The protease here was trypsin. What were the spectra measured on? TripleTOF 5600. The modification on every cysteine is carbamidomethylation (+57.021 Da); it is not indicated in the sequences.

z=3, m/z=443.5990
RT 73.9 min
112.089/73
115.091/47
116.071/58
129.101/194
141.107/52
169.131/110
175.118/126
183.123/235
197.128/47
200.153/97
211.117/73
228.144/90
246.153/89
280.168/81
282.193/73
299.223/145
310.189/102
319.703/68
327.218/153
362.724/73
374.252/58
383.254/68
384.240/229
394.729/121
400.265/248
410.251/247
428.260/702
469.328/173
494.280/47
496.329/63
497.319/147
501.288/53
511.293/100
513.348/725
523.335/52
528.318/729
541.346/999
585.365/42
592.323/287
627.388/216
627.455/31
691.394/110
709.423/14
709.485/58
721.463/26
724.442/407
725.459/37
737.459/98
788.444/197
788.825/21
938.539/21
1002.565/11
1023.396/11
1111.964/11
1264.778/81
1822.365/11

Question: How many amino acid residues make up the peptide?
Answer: Length: 12 residues.

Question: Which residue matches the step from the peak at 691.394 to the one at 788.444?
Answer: The match is proline (P): gap 97.050, residue mass 97.053.

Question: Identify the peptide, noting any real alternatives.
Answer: RAVTIPVM[+15.9949]AKAR
Probability: 99%

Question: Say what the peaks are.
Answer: y1 (175.118) | internal PV (197.128) | a2 (200.153) | b2-NH3 (211.117) | b2 (228.144) | y2 (246.153) | a3 (299.223) | b3-NH3 (310.189) | b6++ (319.703) | b3 (327.218) | y7-CH4SO++ (362.724) | y3 (374.252) | y7++ (394.729) | a4 (400.265) | b4-H2O (410.251) | b4 (428.260) | a5 (513.348) | b5-H2O (523.335) | b5 (541.346) | y5 (592.323) | y6 (691.394) | y7-CH4SO (724.442) | b7 (737.459) | y7 (788.444) | y9 (1002.565)

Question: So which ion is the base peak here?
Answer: That's b5 at m/z 541.346, in other words the first 5 residues (RAVTI), charge 1+.

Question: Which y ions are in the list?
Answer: y1, y2, y3, y5, y6, y7 and y9.